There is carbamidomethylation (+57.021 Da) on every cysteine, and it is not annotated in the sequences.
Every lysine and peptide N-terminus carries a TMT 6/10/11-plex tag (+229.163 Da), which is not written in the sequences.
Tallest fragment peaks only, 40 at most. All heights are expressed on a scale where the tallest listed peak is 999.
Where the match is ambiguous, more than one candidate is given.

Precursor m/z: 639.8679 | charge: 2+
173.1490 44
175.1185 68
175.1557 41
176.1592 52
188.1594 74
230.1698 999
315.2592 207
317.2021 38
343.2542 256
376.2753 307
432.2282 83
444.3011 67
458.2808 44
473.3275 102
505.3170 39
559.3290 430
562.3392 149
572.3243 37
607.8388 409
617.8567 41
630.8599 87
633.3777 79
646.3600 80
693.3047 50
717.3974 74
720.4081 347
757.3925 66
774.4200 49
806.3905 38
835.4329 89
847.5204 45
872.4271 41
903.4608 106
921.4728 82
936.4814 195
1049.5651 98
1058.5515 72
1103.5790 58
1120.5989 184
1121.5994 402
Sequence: LTDSAGEK - high, 99%
Modifications: only the fixed ones; Molecular formula: C49[13C]8H97N11[15N]2O19; Taxon: Mus musculus; Order not shown by the fragments: none
Fragment matches:
376.2753,y1
505.3170,y2
562.3392,y3
633.3777,y4
720.4081,y5
835.4329,y6
936.4814,y7
343.2542,b1
444.3011,b2
559.3290,b3
646.3600,b4
717.3974,b5
774.4200,b6
903.4608,b7
315.2592,a1
630.8599,prec-H2O++
230.1698,tag ion

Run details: The study's record names Homo sapiens and Mus musculus. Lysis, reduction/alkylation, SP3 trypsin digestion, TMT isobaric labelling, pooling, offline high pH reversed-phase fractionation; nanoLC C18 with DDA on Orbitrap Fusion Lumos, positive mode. Sample details: method: TMT isobaric labelling, high pH reversed-phase fractionation, nanoLC-MS/MS DDA; fraction: fraction 10. For digestion, trypsin was used. Fragmentation type: HCD.